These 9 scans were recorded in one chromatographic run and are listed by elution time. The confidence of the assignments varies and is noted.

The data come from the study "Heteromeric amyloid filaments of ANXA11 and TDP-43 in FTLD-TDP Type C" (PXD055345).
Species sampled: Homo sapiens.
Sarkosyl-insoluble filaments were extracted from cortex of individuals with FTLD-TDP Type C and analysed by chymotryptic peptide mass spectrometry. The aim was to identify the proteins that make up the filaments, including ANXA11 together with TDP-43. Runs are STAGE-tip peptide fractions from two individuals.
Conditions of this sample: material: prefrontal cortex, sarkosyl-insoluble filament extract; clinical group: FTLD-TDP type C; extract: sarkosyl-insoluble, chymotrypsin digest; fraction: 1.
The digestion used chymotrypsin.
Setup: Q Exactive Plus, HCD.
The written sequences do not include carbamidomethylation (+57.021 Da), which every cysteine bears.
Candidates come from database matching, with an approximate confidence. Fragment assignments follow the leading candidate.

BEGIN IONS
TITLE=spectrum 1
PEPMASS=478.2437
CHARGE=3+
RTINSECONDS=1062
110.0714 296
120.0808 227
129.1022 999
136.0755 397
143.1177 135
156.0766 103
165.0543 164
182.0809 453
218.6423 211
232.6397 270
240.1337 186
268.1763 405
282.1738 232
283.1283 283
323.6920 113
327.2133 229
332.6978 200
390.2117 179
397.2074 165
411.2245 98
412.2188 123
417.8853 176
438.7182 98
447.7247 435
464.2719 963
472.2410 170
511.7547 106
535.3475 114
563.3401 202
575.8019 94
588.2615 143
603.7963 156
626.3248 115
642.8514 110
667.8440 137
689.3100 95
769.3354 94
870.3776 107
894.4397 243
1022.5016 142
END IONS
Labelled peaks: 110.0714 Imm-H | 136.0755 Imm-Y | 143.1177 a2 | 182.0809 y1 | 232.6397 b4++ | 282.1738 b5++ | 283.1283 y2 | 323.6920 b6-H2O++ | 327.2133 b3 | 332.6978 b6++ | 390.2117 b7++ | 411.2245 y3 | 438.7182 b8-H2O++ | 447.7247 b8++ | 464.2719 b4 | 472.2410 precursor-H2O+++ | 511.7547 b9++ | 535.3475 a5 | 563.3401 b5 | 575.8019 b10++ | 626.3248 b11++ | 769.3354 y6 | 870.3776 y7 | 894.4397 b8 | 1022.5016 b9
Suggested sequence: GLRHVTDDQKTY
Confidence in the match: 99%
Other contenders: -
Precursor error: -1.0 ppm
Matched intensity: 63%
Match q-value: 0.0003
Protein match: Adenylyl cyclase-associated protein 2 (CAP2, P40123)
Peptide ends: one end was not made by the enzyme

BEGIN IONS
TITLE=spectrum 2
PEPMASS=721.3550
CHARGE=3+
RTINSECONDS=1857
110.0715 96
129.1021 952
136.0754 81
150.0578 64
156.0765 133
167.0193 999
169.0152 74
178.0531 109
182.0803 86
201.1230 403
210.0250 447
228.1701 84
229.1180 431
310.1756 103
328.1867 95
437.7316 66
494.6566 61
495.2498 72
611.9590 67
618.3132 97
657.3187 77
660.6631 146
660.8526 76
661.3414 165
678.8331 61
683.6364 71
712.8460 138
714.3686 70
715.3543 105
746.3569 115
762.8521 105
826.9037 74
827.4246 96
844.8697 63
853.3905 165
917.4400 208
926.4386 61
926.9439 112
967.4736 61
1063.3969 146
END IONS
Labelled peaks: 110.0715 Imm-H | 136.0754 Imm-Y | 182.0803 y1 | 201.1230 a2 | 229.1180 b2 | 310.1756 y2 | 328.1867 b3 | 437.7316 y7++ | 495.2498 y4 | 611.9590 y16+++ | 714.3686 b7 | 715.3543 precursor-NH3+++ | 746.3569 y6 | 844.8697 y15-NH3++ | 853.3905 y15++ | 917.4400 y16++ | 926.4386 b17++ | 926.9439 b17++ iso1
Suggested sequence: DLVKSGNLTEDDKHNNAKY with an M+1 precursor
Confidence in the match: 99%
Other contenders: -
Matched intensity: 36%
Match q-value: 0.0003
Protein match: Plastin-3 (PLS3, P13797)

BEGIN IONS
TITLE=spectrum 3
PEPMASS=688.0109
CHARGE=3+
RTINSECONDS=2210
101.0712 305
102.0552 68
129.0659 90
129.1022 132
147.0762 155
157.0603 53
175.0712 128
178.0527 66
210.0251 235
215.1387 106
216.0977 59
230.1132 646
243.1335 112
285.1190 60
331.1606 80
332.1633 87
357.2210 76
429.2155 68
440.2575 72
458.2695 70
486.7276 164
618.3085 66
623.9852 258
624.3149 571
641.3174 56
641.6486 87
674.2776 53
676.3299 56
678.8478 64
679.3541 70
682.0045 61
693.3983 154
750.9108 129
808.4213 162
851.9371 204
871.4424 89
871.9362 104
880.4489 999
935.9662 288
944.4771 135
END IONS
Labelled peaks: 101.0712 Imm-Q | 102.0552 Imm-E | 147.0762 a2 | 157.0603 b2-H2O | 175.0712 b2 | 216.0977 internal SQ | 285.1190 b3-H2O | 357.2210 y3-H2O | 682.0045 precursor-H2O+++ | 693.3983 y11++ | 750.9108 y12++ | 808.4213 y13++ | 851.9371 y14++ | 871.4424 y15-H2O++ | 871.9362 y15-NH3++ | 880.4489 y15++ | 935.9662 y16-NH3++ | 944.4771 y16++
Suggested sequence: SSQGSDDEQIKRENIRSL
Confidence in the match: 90%
Other contenders: -
Precursor error: +1.1 ppm
Matched intensity: 50%
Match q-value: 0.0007
Protein match: Septin-10 (SEPTIN10, Q9P0V9)
Peptide ends: one end was not made by the enzyme

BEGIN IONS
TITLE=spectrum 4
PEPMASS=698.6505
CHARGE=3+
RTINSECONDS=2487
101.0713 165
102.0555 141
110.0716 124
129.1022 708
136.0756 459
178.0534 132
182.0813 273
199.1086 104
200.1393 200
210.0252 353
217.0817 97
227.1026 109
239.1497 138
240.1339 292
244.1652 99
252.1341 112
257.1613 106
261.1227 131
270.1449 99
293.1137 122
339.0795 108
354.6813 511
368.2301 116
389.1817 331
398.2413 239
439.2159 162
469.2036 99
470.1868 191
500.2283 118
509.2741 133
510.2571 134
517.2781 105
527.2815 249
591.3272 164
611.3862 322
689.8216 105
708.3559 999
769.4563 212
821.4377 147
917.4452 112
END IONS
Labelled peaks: 101.0713 a1 | 102.0555 Imm-E | 136.0756 Imm-Y | 182.0813 y1 | 199.1086 internal PT | 200.1393 internal AK | 217.0817 internal SE | 227.1026 internal PE | 239.1497 b2-H2O | 240.1339 b2-NH3 | 252.1341 internal PTA-H2O | 257.1613 b2 | 270.1449 internal PTA | 293.1137 y2-H2O | 354.6813 y6++ | 398.2413 internal PTAK | 439.2159 y3 | 469.2036 b4-H2O | 470.1868 b4-NH3 | 510.2571 y4 | 527.2815 internal PTAKE | 708.3559 y6 | 821.4377 y7
Suggested sequence: QKDDPENDNSELPTAKEY with an M+1 precursor
Confidence in the match: 90%
Other contenders: -
Matched intensity: 60%
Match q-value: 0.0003
Protein match: Ubiquitin carboxyl-terminal hydrolase 7 (USP7, Q93009)

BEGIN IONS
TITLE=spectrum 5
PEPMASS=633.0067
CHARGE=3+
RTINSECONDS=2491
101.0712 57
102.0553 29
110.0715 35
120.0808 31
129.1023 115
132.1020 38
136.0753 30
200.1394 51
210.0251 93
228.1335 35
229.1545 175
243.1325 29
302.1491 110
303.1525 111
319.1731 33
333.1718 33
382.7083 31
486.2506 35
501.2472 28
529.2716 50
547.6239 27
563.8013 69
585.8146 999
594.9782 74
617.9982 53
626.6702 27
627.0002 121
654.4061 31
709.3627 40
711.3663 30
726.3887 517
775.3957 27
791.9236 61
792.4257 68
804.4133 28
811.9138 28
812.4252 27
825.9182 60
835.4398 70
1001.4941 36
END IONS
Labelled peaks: 101.0712 Imm-Q | 102.0553 Imm-E | 132.1020 y1 | 229.1545 y2 | 585.8146 y10++ | 626.6702 precursor-H2O+++ | 627.0002 precursor-NH3+++ | 709.3627 b7-NH3 | 711.3663 b13-NH3++ | 726.3887 b7 | 775.3957 b14-NH3++ | 804.4133 y15-H2O++ | 825.9182 b15-NH3++
Suggested sequence: RNGALVDARAREEQTPL with an M+1 precursor
Confidence in the match: 60%
Other contenders: -

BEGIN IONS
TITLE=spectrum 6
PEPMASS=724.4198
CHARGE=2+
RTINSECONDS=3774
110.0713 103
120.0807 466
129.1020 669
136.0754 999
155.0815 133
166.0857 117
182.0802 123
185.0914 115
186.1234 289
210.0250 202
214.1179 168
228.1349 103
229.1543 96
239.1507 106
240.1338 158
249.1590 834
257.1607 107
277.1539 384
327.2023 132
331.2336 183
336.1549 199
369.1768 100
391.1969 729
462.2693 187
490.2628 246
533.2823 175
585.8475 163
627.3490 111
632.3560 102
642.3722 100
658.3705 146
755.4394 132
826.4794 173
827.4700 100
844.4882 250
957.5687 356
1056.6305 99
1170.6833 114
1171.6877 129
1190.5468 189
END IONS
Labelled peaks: 136.0754 Imm-Y | 186.1234 internal NV-CO | 214.1179 internal NV | 228.1349 internal LN | 249.1590 a2 | 257.1607 internal QK | 277.1539 b2 | 327.2023 internal LNV | 331.2336 y3 | 391.1969 b3 | 462.2693 a4 | 490.2628 b4 | 585.8475 y10++ | 658.3705 b11++ | 826.4794 y7-H2O | 844.4882 y7 | 957.5687 y8 | 1056.6305 y9 | 1170.6833 y10 | 1171.6877 y10 iso1
Suggested sequence: YLNVLEQKQKAL with an M+1 precursor
Confidence in the match: 99%
Other contenders: -
Matched intensity: 62%
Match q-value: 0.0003
Protein match: Coatomer subunit gamma-1 (COPG1, Q9Y678)

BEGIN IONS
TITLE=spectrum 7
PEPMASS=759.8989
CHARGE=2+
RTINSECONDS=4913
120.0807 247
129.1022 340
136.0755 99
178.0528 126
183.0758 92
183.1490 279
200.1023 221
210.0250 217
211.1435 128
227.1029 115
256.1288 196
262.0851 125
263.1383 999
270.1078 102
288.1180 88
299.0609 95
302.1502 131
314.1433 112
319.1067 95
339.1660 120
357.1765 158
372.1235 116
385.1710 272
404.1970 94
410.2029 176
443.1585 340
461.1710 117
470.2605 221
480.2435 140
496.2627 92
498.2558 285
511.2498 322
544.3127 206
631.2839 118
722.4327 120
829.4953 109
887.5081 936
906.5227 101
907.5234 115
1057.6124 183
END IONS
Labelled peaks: 120.0807 Imm-F | 183.0758 b2-NH3 | 200.1023 b2 | 314.1433 b3 | 319.1067 internal NM[Oxidation]G | 496.2627 internal PQNR | 631.2839 b6 | 722.4327 internal PQNRII | 887.5081 y7 | 1057.6124 y9
Suggested sequence: AQNM[Oxidation]GLPQNRIIF with an M+1 precursor
Confidence in the match: 90%
Other contenders: -
Matched intensity: 27%
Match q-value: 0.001
Protein match: UDP-N-acetylglucosamine--peptide N-acetylglucosaminyltransferase 110 kDa subunit (OGT, O15294)

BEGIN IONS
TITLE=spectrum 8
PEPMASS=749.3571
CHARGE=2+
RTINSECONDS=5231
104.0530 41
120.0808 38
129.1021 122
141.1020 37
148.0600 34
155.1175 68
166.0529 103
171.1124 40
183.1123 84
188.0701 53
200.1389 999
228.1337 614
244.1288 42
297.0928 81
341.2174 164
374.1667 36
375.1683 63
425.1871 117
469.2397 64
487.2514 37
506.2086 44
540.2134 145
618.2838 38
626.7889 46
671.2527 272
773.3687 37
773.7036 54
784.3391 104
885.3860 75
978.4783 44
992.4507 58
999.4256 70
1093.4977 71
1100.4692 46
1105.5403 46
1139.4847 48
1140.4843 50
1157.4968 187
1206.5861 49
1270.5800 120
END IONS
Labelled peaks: 104.0530 Imm-M | 166.0529 y1 | 171.1124 internal LG | 200.1389 a2 | 228.1337 b2 | 244.1288 internal DK | 297.0928 y2 | 341.2174 b3 | 374.1667 internal GTNT | 375.1683 internal MDK | 425.1871 y3 | 506.2086 internal MDKM | 540.2134 y4 | 626.7889 y11-H2O++ | 671.2527 y5 | 784.3391 y6 | 885.3860 y7 | 999.4256 y8 | 1093.4977 y10-CH4SO | 1100.4692 y9 | 1139.4847 y10-H2O | 1140.4843 y10-H2O iso1 | 1157.4968 y10 | 1206.5861 y11-CH4SO | 1270.5800 y11
Suggested sequence: NILGTNTIMDKMM[Oxidation]
Confidence in the match: 90%
Other contenders: NILGTNTIMDKM[Oxidation]M (5%)
Too few site-determining ions to place the modification firmly.
Precursor error: -2.7 ppm
Matched intensity: 82%
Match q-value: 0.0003
Protein match: Heterogeneous nuclear ribonucleoprotein U (HNRNPU, Q00839)
Peptide ends: one end was not made by the enzyme

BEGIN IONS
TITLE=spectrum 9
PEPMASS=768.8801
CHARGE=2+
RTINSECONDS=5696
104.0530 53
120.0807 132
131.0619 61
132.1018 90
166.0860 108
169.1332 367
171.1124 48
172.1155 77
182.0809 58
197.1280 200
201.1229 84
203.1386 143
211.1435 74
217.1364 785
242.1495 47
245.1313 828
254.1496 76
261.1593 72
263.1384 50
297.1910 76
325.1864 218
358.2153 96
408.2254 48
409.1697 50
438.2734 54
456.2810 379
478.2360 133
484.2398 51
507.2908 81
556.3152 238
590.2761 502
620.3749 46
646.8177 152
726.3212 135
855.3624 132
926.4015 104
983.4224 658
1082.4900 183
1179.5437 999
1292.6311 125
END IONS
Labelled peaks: 104.0530 Imm-M | 120.0807 Imm-F | 169.1332 internal PV-CO | 197.1280 internal PV | 211.1435 internal LP | 217.1364 a2 | 245.1313 b2 | 254.1496 internal PVG | 325.1864 internal PVGA | 358.2153 b3 | 590.2761 y11++ | 646.8177 y12++ | 726.3212 y6 | 855.3624 y7 | 926.4015 y8 | 983.4224 y9 | 1082.4900 y10 | 1179.5437 y11 | 1292.6311 y12
Suggested sequence: MILPVGAESFRDAM
Confidence in the match: 99%
Other contenders: -
Precursor error: -1.3 ppm
Matched intensity: 74%
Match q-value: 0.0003
Protein match: Gamma-enolase (ENO2, P09104)
Peptide ends: one end was not made by the enzyme